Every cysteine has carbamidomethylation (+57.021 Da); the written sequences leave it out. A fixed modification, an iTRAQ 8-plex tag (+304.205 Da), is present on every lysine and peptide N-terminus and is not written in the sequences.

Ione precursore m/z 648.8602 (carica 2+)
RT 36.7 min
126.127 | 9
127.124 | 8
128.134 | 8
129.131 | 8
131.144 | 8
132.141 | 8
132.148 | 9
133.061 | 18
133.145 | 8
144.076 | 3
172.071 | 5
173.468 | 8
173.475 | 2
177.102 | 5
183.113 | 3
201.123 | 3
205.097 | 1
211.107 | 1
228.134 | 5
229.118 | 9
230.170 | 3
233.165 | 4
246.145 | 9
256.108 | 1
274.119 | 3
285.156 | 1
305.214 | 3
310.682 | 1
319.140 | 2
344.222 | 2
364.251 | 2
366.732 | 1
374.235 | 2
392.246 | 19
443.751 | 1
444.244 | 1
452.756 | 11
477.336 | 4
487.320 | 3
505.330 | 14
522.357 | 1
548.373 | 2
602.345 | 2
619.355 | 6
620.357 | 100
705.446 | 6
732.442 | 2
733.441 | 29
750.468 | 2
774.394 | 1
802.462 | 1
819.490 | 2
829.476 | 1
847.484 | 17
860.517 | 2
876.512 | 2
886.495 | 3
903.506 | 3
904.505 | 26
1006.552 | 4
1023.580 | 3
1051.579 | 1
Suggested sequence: SLDLNGFLN [very high]
Mods: only the fixed ones
Elemental formula: C51[13C]7H93N14[15N]O18
Monoisotopic mass: 1295.7028 Da
Precursor error: +2.3 ppm
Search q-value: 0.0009
Organism: Saccharomyces cerevisiae
Stretches of unproven order: none
Peak identities: 133.06: y1, 144.08: int. NG-CO, 172.07: int. NG, 177.10: int. GF-CO, 205.10: int. GF, 228.13: y2-H2O, 229.12: y2-NH3, 246.15: y2, 285.16: int. LNG, 305.21: cleaved tag, 319.14: int. NGF, 364.25: a1, 392.25: b1, 477.34: a2, 487.32: b2-H2O, 505.33: b2, 602.35: b3-H2O, 620.36: b3, 705.45: a4, 733.44: b4, 819.49: a5, 829.48: b5-H2O, 847.48: b5, 876.51: a6, 886.50: b6-H2O, 904.51: b6, 1023.58: a7, 1051.58: b7

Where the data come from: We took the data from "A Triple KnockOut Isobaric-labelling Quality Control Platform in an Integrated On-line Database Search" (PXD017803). This sample is of Saccharomyces cerevisiae origin. The sample was digested using trypsin. The technique used to fragment the peptides was HCD.